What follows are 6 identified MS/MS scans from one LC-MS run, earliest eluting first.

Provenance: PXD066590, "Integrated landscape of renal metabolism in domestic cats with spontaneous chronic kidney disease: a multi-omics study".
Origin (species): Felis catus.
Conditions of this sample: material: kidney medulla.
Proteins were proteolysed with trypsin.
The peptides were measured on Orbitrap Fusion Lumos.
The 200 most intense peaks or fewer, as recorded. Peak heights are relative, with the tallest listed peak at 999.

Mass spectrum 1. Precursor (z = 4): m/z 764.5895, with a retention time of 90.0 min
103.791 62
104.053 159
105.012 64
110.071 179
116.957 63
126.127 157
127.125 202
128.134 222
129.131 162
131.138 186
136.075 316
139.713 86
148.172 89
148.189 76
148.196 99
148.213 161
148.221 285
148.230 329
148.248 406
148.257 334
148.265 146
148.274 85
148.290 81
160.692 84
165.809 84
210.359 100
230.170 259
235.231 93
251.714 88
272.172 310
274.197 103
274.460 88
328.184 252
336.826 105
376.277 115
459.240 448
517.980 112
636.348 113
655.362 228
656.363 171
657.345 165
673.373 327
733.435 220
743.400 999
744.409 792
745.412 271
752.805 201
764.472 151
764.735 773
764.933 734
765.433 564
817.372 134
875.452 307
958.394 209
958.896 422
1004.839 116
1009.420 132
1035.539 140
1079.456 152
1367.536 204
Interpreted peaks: 272.172: y2, 657.345: y5, 817.372: y6, 1079.456: y8, 1367.536: y10, 752.805: y11²⁺, 958.394: y15²⁺, 459.240: b3, 673.373: b5, 875.452: b7, 655.362: b5-H2O, 104.053: imm. M, 110.071: imm. H, 136.075: imm. Y, 230.170: whole tag, 126.127: reporter, 127.125: reporter, 128.134: reporter, 129.131: reporter, 131.138: reporter, 656.363: b5-H2O+i, 958.896: y15²⁺+i
Leading candidate: (tmt)-GGDLTAMYTPNAEHC(cam)QMMC(cam)TFHPR selected as M+1, 0.90
Modifications: a TMT 6/10/11-plex tag on the N-terminus, carbamidomethylation on C15 and carbamidomethylation on C19 | Calculated monoisotopic mass: 3053.3277 Da | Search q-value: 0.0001 | From protein: Kallikrein B1 (KLKB1, A0ABI7X684) | Measured neutral mass: 3054.329 Da (M+1 peak) | Residues the ladder does not order: G1-D3, L4-T5, A6-M7, Y8-T9, P10-E13, C15-Q16, T20-H22, P23-R24

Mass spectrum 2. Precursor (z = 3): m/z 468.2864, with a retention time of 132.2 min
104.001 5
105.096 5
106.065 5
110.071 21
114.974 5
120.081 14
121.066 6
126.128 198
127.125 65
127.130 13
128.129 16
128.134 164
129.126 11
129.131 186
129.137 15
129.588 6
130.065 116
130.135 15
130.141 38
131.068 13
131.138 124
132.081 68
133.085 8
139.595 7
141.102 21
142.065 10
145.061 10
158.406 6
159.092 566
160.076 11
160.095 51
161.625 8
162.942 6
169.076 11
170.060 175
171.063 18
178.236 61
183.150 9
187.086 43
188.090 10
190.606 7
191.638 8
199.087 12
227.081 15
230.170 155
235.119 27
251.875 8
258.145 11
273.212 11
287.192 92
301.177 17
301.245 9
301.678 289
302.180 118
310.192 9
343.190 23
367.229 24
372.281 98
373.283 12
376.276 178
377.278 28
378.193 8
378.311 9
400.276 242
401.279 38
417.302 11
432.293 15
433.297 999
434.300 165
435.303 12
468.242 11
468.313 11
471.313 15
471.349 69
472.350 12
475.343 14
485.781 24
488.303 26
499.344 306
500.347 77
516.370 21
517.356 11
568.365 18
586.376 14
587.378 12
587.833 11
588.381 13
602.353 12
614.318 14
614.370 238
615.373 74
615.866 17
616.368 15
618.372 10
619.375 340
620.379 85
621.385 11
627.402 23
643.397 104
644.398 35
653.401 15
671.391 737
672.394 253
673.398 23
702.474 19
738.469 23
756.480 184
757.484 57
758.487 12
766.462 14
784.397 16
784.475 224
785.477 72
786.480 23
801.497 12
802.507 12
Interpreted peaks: 376.276: y1, 433.297: y2, 619.375: y3, 310.192: y3²⁺, 287.192: b1, 400.276: b2, 499.344: b3, 614.370: b4, 671.391: b5, 784.475: b6, 602.353: y3-NH3, 301.678: y3-NH3²⁺, 766.462: b6-H2O, 372.281: a2, 471.349: a3, 586.376: a4, 643.397: a5, 756.480: a6, 159.092: imm. W, 230.170: whole tag, 126.128: reporter, 127.125: reporter, 127.130: reporter, 128.129: reporter, 128.134: reporter, 129.126: reporter, 129.131: reporter, 129.137: reporter, 130.135: reporter, 130.141: reporter, 131.138: reporter, 160.095: imm. W+i, 302.180: y3-NH3²⁺+i, 373.283: a2+i, 377.278: y1+i, 401.279: b2+i, 434.300: y2+i, 435.303: y2+2i, 472.350: a3+i, 500.347: b3+i, 615.373: b4+i, 620.379: y3+i, 621.385: y3+2i, 644.398: a5+i, 672.394: b5+i, 673.398: b5+2i, 757.484: a6+i, 758.487: a6+2i, 785.477: b6+i, 786.480: b6+2i
Leading candidate: (tmt)-GLVN(deam)GLWGK(tmt), 0.99
Modifications: a TMT 6/10/11-plex tag on the N-terminus, deamidation on N4 and a TMT 6/10/11-plex tag on K9 | Calculated monoisotopic mass: 1401.8386 Da | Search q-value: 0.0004 | From protein: Hemoglobin subunit beta-A/B (HBB, P07412) | Measured neutral mass: 1401.837 Da | Residues the ladder does not order: none

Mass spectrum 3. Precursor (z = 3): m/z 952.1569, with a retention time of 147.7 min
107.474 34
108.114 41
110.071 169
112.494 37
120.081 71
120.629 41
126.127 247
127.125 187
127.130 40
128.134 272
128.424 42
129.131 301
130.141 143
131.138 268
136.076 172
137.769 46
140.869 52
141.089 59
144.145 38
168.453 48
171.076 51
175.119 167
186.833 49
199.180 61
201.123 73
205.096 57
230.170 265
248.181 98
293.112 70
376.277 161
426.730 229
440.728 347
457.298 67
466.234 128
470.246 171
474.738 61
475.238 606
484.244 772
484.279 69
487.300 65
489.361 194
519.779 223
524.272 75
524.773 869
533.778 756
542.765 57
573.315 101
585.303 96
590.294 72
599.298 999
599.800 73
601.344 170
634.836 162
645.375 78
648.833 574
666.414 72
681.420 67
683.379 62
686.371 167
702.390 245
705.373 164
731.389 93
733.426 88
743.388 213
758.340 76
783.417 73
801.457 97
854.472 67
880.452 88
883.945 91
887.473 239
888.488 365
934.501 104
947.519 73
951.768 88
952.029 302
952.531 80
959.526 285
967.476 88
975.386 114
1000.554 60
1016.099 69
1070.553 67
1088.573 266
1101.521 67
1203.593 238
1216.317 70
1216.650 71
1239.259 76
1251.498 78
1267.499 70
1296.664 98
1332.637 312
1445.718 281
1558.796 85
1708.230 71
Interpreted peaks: 175.119: y1, 487.300: y5, 601.344: y7, 702.390: y8, 801.457: y9, 888.488: y10, 959.526: y11, 1088.573: y12, 1203.593: y13, 1332.637: y14, 1445.718: y15, 1558.796: y16, 457.298: b2, 686.371: b4, 743.388: b5, 880.452: b6, 440.728: b6²⁺, 967.476: b7, 484.244: b7²⁺, 533.778: b8²⁺, 599.298: b9²⁺, 1296.664: b10, 648.833: b10²⁺, 705.373: b11²⁺, 883.945: b14²⁺, 1070.553: y12-H2O, 475.238: b7-H2O²⁺, 524.773: b8-H2O²⁺, 590.294: b9-H2O²⁺, 201.123: internal VT, 110.071: imm. H, 230.170: whole tag, 126.127: reporter, 127.125: reporter, 127.130: reporter, 128.134: reporter, 129.131: reporter, 130.141: reporter, 131.138: reporter, 599.800: b9²⁺+i
Leading candidate: (tmt)-VQNN(deam)GHSVMVLLEDEASVTGGGLAAR, 0.90; alternatively (tmt)-VQN(deam)NGHSVMVLLEDEASVTGGGLAAR, 0.10
Localization is not certain.
Modifications: a TMT 6/10/11-plex tag on the N-terminus and deamidation on N4 | Calculated monoisotopic mass: 2853.4494 Da | From protein: Carbonic anhydrase (CA4, A0ABI7XS31) | Measured neutral mass: 2853.449 Da | Residues the ladder does not order: V1-Q2, N3-N4, G22-A25

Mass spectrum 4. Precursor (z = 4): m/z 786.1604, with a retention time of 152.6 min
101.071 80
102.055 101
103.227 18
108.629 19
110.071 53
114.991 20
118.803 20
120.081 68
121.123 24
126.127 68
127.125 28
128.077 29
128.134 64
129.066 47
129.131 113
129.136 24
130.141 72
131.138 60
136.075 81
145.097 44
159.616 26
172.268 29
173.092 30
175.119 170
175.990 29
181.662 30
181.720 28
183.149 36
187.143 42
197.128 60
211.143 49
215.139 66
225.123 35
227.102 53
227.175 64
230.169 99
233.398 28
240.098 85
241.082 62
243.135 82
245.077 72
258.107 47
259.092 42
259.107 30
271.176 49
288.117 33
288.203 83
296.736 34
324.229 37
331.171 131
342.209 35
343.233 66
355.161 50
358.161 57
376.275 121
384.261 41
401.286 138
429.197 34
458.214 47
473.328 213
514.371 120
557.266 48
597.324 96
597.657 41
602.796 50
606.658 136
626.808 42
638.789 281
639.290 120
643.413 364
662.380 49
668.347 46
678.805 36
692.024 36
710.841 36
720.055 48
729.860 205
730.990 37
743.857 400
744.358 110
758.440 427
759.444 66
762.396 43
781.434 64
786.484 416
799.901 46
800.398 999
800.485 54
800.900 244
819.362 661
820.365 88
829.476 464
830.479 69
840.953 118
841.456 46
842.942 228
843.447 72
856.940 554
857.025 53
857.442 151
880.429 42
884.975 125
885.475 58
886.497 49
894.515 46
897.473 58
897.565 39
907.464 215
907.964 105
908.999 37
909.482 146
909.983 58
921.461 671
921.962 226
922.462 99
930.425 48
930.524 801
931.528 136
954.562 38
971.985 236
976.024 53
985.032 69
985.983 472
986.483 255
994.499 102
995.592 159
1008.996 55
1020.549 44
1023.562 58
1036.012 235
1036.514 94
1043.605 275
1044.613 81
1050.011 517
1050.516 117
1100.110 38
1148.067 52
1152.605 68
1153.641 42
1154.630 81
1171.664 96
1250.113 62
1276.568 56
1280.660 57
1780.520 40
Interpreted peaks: 175.119: y1, 288.203: y2, 401.286: y3, 514.371: y4, 643.413: y5, 758.440: y6, 829.476: y7, 930.524: y8, 1043.605: y9, 1171.664: y10, 331.171: b3, 557.266: b5, 819.362: b7, 1276.568: b10, 638.789: b10²⁺, 743.857: b12²⁺, 800.398: b13²⁺, 856.940: b14²⁺, 921.461: b15²⁺, 985.983: b16²⁺, 1050.011: b17²⁺, 1250.113: b21²⁺, 271.176: y2-NH3, 384.261: y3-NH3, 1154.630: y10-NH3, 678.805: b11-NH3²⁺, 1148.067: b19-H2O²⁺, 145.097: internal TA-CO, 173.092: internal TA, 183.149: internal PL-CO, 187.143: internal LT-CO, 197.128: internal LT-H2O, 211.143: internal PL, 215.139: internal LT, 225.123: internal LE-H2O, 227.102: internal PE, 227.175: internal LL, 240.098: internal EQ-H2O, 241.082: internal EE-H2O, 243.135: internal LE, 245.077: internal DE, 258.107: internal EQ, 259.092: internal EE, 288.117: internal TAD, 324.229: internal PLL, 358.161: internal DEI, 429.197: internal ADEI, 458.214: internal DWR, 101.071: imm. Q, 102.055: imm. E, 120.081: imm. F, 126.127: reporter, 127.125: reporter, 128.134: reporter, 129.131: reporter, 129.136: reporter, 130.141: reporter, 131.138: reporter, 639.290: b10²⁺+i, 744.358: b12²⁺+i, 759.444: y6+i, 800.900: b13²⁺+i, 820.365: b7+i, 830.479: y7+i, 857.442: b14²⁺+i, 921.962: b15²⁺+i, 922.462: b15²⁺+2i, 931.528: y8+i, 986.483: b16²⁺+i, 1044.613: y9+i, 1050.516: b17²⁺+i
Leading candidate: SSRPEFDWRDPLLLEEQLTADEILIR, 0.99
Modifications: none | Calculated monoisotopic mass: 3140.6142 Da | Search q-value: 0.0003 | From protein: Glutaryl-CoA dehydrogenase, mitochondrial (GCDH, A0ABI8ARR6) | Measured neutral mass: 3140.612 Da | Residues the ladder does not order: S1-R3, P4-E5, F6-D7, W8-D10, P11-L12

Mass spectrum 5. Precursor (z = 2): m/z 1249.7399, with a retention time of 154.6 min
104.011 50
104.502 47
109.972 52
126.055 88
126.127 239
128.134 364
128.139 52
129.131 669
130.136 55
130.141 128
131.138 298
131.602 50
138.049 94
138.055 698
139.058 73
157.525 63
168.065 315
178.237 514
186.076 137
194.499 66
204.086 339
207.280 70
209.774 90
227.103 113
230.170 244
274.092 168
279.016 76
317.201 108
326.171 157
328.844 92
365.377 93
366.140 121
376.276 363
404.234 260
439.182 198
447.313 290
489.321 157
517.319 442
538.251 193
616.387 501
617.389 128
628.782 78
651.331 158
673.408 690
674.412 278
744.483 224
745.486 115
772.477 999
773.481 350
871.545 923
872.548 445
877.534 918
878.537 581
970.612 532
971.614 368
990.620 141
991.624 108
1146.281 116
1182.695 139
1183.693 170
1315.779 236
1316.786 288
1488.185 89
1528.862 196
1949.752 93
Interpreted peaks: 376.276: y1, 447.313: y2, 877.534: y6, 990.620: y7, 1315.779: y10, 317.201: b1, 404.234: b2, 517.319: b3, 616.387: b4, 673.408: b5, 772.477: b6, 871.545: b7, 970.612: b8, 1182.695: b10, 489.321: a3, 744.483: a6, 227.103: internal PE, 326.171: internal PEV, 439.182: internal PDPE, 538.251: internal PDPEV, 651.331: internal PDPEVL, 230.170: whole tag, 126.127: reporter, 128.134: reporter, 128.139: reporter, 129.131: reporter, 130.136: reporter, 130.141: reporter, 131.138: reporter, 617.389: b4+i, 674.412: b5+i, 745.486: a6+i, 773.481: b6+i, 872.548: b7+i, 878.537: y6+i, 971.614: b8+i, 991.624: y7+i, 1183.693: b10+i, 1316.786: y10+i
Leading candidate: (tmt)-SSLVGVVVPDPEVLPSFVAK(tmt) selected as M+1, 0.99
Modifications: a TMT 6/10/11-plex tag on the N-terminus and a TMT 6/10/11-plex tag on K20 | Calculated monoisotopic mass: 2496.4609 Da | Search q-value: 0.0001 | From protein: Long-chain-fatty-acid--CoA ligase (ACSL5, A0ABI7W132) | Measured neutral mass: 2497.465 Da (M+1 peak) | Residues the ladder does not order: P9-D10, P11-V13, P15-V18

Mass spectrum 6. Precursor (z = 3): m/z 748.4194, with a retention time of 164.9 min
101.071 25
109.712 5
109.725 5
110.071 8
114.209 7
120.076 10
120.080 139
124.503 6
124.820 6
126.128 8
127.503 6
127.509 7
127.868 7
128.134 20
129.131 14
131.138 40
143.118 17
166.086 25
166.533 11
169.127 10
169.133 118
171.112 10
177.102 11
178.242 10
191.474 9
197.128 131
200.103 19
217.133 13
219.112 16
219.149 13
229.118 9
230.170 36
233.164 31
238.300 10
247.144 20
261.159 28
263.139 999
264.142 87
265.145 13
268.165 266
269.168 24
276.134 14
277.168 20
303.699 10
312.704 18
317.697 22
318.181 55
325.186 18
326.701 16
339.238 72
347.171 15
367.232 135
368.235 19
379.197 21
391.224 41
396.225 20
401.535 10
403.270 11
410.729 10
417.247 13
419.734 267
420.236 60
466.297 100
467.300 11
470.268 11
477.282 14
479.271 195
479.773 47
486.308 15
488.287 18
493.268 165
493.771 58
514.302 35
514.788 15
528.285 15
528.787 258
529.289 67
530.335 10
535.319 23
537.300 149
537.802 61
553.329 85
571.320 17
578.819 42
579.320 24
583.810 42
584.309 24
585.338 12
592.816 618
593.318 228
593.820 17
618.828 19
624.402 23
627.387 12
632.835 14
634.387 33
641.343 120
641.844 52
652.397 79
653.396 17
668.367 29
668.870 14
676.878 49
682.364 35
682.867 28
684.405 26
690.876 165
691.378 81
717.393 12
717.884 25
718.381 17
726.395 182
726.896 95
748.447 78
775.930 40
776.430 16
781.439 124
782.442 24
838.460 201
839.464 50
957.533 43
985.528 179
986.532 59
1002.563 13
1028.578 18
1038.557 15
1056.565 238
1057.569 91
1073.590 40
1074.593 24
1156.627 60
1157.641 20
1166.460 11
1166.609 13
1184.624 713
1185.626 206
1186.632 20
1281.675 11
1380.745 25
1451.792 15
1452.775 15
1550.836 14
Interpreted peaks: 166.086: y1, 263.139: y2, 593.318: y17³⁺, 367.232: b1, 466.297: b2, 553.329: b3, 277.168: b3²⁺, 652.397: b4, 326.701: b4²⁺, 781.439: b5, 391.224: b5²⁺, 838.460: b6, 419.734: b6²⁺, 985.528: b7, 493.268: b7²⁺, 1056.565: b8, 528.787: b8²⁺, 1184.624: b9, 592.816: b9²⁺, 1281.675: b10, 641.343: b10²⁺, 1380.745: b11, 690.876: b11²⁺, 1451.792: b12, 726.395: b12²⁺, 775.930: b13²⁺, 535.319: b3-H2O, 268.165: b3-H2O²⁺, 634.387: b4-H2O, 317.697: b4-H2O²⁺, 410.729: b6-H2O²⁺, 1038.557: b8-H2O, 1166.609: b9-H2O, 583.810: b9-H2O²⁺, 632.835: b10-NH3²⁺, 682.364: b11-NH3²⁺, 717.393: b12-H2O²⁺, 717.884: b12-NH3²⁺, 339.238: a1, 624.402: a4, 957.533: a7, 1028.578: a8, 1156.627: a9, 143.118: internal VA-CO, 169.133: internal PV-CO, 171.112: internal VA, 197.128: internal PV, 200.103: internal AQ, 219.112: internal FA, 219.149: internal VF-CO, 229.118: internal VE, 233.164: internal FL-CO, 247.144: internal VF, 261.159: internal FL, 276.134: internal GFA, 318.181: internal AVF, 325.186: internal QPV, 347.171: internal FAQ, 396.225: internal AQPV, 417.247: internal VAVF, 514.302: internal PVAVF, 627.387: internal PVAVFL, 101.071: imm. Q, 110.071: imm. H, 120.080: imm. F, 230.170: whole tag, 126.128: reporter, 128.134: reporter, 129.131: reporter, 131.138: reporter, 264.142: y2+i, 265.145: y2+2i, 368.235: b1+i, 420.236: b6²⁺+i, 467.300: b2+i, 493.771: b7²⁺+i, 529.289: b8²⁺+i, 584.309: b9-H2O²⁺+i, 641.844: b10²⁺+i, 653.396: b4+i, 682.867: b11-NH3²⁺+i, 691.378: b11²⁺+i, 718.381: b12-NH3²⁺+i, 726.896: b12²⁺+i, 776.430: b13²⁺+i, 782.442: b5+i, 839.464: b6+i, 986.532: b7+i, 1057.569: b8+i, 1185.626: b9+i, 1186.632: b9+2i
Leading candidate: (tmt)-HVSVEGFAQPVAVFLGIPF, 0.99
Modifications: a TMT 6/10/11-plex tag on the N-terminus | Calculated monoisotopic mass: 2242.2353 Da | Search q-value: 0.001 | Measured neutral mass: 2242.236 Da | Residues the ladder does not order: F14-I17